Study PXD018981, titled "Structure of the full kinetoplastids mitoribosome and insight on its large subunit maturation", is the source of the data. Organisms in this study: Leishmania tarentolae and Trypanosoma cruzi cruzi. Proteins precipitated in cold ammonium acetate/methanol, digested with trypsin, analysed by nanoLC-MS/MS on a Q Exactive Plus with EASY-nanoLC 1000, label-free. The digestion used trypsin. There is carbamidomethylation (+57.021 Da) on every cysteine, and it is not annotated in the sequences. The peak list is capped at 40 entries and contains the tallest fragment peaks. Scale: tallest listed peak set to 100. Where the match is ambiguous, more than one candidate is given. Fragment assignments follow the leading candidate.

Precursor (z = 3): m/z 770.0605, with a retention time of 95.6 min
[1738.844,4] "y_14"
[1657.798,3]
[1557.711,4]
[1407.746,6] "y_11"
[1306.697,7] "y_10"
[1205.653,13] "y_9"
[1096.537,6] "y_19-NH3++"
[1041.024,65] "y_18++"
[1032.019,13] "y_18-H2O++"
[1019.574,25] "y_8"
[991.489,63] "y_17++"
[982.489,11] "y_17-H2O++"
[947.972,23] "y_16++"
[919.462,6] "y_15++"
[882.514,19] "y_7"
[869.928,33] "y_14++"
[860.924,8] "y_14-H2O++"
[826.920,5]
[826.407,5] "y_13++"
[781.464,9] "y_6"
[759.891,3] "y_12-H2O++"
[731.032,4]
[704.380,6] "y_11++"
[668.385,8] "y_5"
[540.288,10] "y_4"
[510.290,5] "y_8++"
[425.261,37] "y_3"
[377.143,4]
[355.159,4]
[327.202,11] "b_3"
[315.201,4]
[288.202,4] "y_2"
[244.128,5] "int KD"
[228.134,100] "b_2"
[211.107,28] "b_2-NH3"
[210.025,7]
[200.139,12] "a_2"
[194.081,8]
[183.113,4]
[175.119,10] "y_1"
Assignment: VQVSGVSDETTWHTLKDHLR
How sure: very strong
Modified residues: none
Molecular formula: C100H158N30O33
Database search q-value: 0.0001
Measured neutral mass: 2307.160 Da
Residues whose order the peaks leave open: V1-Q2, D8-E9